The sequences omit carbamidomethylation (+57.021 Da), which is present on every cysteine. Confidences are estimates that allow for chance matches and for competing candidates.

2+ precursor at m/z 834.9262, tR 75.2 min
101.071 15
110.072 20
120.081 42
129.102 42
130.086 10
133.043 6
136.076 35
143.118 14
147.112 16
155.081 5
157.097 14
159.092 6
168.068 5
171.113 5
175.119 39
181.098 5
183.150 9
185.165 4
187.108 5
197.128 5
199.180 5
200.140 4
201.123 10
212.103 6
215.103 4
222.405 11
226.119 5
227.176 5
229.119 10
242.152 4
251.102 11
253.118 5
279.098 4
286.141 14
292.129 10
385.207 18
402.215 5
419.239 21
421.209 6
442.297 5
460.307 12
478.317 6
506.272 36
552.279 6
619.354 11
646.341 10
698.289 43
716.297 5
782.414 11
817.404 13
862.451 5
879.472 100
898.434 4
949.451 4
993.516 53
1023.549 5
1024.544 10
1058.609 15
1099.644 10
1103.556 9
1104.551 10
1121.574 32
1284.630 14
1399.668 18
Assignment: VGLDYQNPYLSPFR
Reliability: confident
Alternative assignments: none
Modified residues: none | Molecular formula: C78H113N19O22 | Intensity explained: 68% | Backbone bonds with an ion: 11 of 13 | Protein match: Electron transfer flavoprotein-ubiquinone oxidoreductase, mitochondrial (ETFDH, Q16134) | Location: 325-338 | Taxon: Homo sapiens | Observed mass: 1667.838 Da | Order not fixed by the main ion series: V1-G2, P12-F13
Peaks accounted for:
101.071 15 imm. Q
110.072 20 none
120.081 42 imm. F
129.102 42 a2
130.086 10 none
133.043 6 none
136.076 35 imm. Y
143.118 14 int GL-CO
147.112 16 none
155.081 5 none
157.097 14 b2
159.092 6 none
168.068 5 none
171.113 5 int GL
175.119 39 y1
181.098 5 none
183.150 9 none
185.165 4 none
187.108 5 none
197.128 5 none
199.180 5 none
200.140 4 none
201.123 10 int LS
212.103 6 int NP
215.103 4 none
222.405 11 none
226.119 5 none
227.176 5 none
229.119 10 int LD
242.152 4 none
251.102 11 int DY-CO
253.118 5 none
279.098 4 int DY
286.141 14 int GLD
292.129 10 int YQ
385.207 18 b4
402.215 5 y3-NH3
419.239 21 y3
421.209 6 none
442.297 5 none
460.307 12 none
478.317 6 none
506.272 36 y4
552.279 6 y9-H2O 2+
619.354 11 y5
646.341 10 none
698.289 43 none
716.297 5 none
782.414 11 y6
817.404 13 none
862.451 5 y7-NH3
879.472 100 y7
898.434 4 none
949.451 4 none
993.516 53 y8
1023.549 5 none
1024.544 10 none
1058.609 15 none
1099.644 10 none
1103.556 9 y9-H2O
1104.551 10 y9-NH3
1121.574 32 y9
1284.630 14 y10
1399.668 18 y11

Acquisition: In terms of species, the sample is from Homo sapiens. Experimental condition: material: liver tissue; method: LC-MS/MS, Q Exactive HF. Which fragmentation method? HCD.